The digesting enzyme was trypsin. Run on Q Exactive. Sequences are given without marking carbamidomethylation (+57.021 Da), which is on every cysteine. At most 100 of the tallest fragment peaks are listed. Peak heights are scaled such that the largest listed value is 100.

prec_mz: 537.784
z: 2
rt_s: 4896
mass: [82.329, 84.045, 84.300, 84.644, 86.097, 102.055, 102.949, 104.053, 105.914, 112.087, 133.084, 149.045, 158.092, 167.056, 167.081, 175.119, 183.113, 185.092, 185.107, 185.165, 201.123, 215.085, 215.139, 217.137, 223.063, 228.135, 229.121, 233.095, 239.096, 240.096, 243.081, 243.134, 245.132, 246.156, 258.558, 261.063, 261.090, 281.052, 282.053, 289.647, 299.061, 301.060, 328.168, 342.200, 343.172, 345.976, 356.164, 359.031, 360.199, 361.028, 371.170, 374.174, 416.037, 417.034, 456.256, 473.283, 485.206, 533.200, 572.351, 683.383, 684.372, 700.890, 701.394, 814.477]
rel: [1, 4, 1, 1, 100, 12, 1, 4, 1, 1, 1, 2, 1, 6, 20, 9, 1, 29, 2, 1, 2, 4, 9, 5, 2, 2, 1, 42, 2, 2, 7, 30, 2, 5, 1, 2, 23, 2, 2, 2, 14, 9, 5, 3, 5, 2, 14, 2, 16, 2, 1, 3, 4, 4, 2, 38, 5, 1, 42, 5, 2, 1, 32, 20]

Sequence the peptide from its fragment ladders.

Precursor at m/z 537.784 and 2+, hence neutral mass 1073.553 Da.

y ladder (C-terminus first), start = water + proton (19.018):
y1 175.119: +156.101 = R
y2 246.156: +71.037 = A
y3 360.199: +114.043 = N
y4 473.283: +113.084 = L/I
y5 572.351: +99.068 = V
y6 701.394: +129.043 = E
y7 814.477: +113.083 = L/I
Gap from the last y ion to MH+: 260.08 = perhaps E + M (order unknown)

b series, read from the N-terminus, beginning at a proton (1.007):
b2 261.090: +260.083 = perhaps E + M (order unknown)
b3 374.174: +113.084 = L/I

Putting the steps together: <gap 260.083>LEVLNAR. This is not a full sequence. Read L as L or I.

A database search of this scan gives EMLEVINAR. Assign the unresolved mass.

260.083 = EM (calculated 260.083)
Total: 1073.554 Da calculated, 1073.553 Da from the precursor.

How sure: near certain, 99%
Peak annotations: 86.097 immonium L/I | 233.095 a2 | 572.351 y5 | 473.283 y4 | 701.394 y6 | 243.134 internal LE | 261.090 b2 | 814.477 y7 | 360.199 y3 | 356.164 b3-18 | 102.055 a1 | 175.119 y1 | 215.139 internal LE-28 | 243.081 b2-18 | 343.172 y3-17 | 246.156 y2 | 485.206 b4-18 | 683.383 y6-18 | 217.137 internal ML-28 | 84.045 immonium E-18 | 104.053 immonium M | 342.200 internal LEV | 374.174 b3 | 456.256 y4-17 | 245.132 internal ML | 228.135 internal IN | 684.372 y6-17 | 112.087 immonium R-17 | 158.092 y1-17